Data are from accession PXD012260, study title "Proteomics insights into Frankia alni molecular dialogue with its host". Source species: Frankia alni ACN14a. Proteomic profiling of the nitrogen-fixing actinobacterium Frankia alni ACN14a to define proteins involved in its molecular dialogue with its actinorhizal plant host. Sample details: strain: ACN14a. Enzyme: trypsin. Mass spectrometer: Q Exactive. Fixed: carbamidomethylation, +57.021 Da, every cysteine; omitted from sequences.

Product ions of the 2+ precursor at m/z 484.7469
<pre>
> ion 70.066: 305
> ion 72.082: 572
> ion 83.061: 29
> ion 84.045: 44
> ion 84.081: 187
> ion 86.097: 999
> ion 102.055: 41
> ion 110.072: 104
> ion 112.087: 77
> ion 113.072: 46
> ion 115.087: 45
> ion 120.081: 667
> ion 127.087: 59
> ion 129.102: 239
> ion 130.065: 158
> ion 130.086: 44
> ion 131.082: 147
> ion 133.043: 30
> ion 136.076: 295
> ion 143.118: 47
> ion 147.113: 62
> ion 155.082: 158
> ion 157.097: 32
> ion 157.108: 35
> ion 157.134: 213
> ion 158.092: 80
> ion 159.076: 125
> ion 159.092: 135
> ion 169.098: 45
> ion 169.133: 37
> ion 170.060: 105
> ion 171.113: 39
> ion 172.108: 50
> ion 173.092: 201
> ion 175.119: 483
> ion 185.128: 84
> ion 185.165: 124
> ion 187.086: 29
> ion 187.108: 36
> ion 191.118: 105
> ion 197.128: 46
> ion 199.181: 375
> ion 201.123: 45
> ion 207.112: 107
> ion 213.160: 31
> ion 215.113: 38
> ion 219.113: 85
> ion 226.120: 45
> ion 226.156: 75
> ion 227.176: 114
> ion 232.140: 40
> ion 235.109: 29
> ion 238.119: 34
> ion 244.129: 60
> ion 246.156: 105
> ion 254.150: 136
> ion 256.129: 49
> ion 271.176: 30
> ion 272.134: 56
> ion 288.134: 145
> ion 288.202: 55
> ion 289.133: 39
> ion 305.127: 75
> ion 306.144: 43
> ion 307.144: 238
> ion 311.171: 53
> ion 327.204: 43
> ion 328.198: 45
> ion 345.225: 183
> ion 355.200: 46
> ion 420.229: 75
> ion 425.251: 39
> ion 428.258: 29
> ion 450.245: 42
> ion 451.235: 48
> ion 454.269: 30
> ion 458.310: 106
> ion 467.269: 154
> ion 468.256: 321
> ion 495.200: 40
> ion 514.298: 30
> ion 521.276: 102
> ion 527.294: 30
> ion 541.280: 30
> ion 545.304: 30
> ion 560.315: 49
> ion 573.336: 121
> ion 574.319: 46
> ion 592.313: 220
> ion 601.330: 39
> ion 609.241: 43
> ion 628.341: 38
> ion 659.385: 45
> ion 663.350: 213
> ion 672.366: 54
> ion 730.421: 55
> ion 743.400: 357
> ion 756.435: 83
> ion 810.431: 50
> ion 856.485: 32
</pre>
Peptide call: ASFAATLCK (very strong, 99%)
Elemental formula: C42H69N11O13S
Share of listed intensity explained: 32%
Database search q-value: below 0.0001
Protein's organism: Frankia alni
Measured neutral mass: 967.479 Da
Labelled peaks:
84.081,imm K-NH3
86.097,imm L/I
120.081,imm F
129.102,y(1)-H2O
130.086,y(1)-NH3
131.082,a(2)
133.043,imm C(cam)
147.113,y(1)
159.076,b(2)
226.120,internal-AAT-H2O
244.129,internal-AAT
288.134,b(3)-H2O
289.133,y(2)-H2O
306.144,b(3)
307.144,y(2)
420.229,y(3)
521.276,y(4)
592.313,y(5)
663.350,y(6)